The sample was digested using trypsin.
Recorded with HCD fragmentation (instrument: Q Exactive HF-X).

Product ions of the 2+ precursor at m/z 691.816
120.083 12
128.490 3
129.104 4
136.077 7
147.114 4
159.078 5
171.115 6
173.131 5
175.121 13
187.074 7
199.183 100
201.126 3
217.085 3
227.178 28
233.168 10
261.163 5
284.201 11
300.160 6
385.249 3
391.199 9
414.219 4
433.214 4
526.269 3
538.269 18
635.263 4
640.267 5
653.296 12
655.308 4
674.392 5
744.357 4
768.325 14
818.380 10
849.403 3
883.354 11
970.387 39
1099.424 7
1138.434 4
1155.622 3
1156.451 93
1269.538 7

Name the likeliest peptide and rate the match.
1. LLGESDDDFSER, probability 99%

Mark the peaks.
a2	199.18
y10	1156.45
y8	970.39
b2	227.18
y4	538.27
y6	768.33
y1	175.12
y5	653.30
F immonium	120.08
y7	883.35
b3	284.20
y3	391.20
y9	1099.42
y11	1269.54
int. GE	187.07
int. LG	171.12
int. LGE	300.16
int. GE-CO	159.08
y10-H2O	1138.43
int. ES	217.09

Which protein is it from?
Aspartate aminotransferase family protein (KII88_07010, A0AB35G0A8, Leuconostoc gelidum), residues 179 to 190; number of other genes with the same peptide: 1.

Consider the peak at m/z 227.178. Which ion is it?
At m/z 227.178: b2, corresponding to the first 2 residues (LL), charge 1+.